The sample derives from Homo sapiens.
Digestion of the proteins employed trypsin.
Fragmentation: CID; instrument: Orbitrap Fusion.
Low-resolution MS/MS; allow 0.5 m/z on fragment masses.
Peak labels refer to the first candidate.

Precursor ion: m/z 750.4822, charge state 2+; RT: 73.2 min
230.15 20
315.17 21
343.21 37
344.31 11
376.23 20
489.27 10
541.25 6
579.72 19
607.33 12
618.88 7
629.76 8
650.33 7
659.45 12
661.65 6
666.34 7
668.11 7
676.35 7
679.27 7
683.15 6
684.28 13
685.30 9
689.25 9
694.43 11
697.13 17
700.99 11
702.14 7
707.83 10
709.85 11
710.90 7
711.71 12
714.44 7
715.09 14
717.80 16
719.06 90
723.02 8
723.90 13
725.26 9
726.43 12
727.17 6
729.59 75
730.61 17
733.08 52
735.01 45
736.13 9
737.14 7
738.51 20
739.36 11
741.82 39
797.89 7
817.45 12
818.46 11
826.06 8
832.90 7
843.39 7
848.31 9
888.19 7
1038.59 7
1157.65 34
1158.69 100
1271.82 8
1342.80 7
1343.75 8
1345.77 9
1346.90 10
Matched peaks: 376.23 [y1 +K(tmt)], 489.27 [y2 +L], 659.45 [y3 +K(ac)], 817.45 [y5 +SA], 1157.65 [y9], 343.21 [b1 +(tmt)-L], 666.34 [b5-NH3], 315.17 [a1], 741.82 [precursor-H2O++]
Candidate: (tmt)-LPSGVSAK(ac)LK(tmt) (near certain)
Chemical formula: C63[13C]8H124N14[15N]2O18
Explained intensity: 18%
Taxon: Homo sapiens
Precursor neutral mass: 1498.950 Da
Order not fixed by the main ion series: P2-V5, S6-A7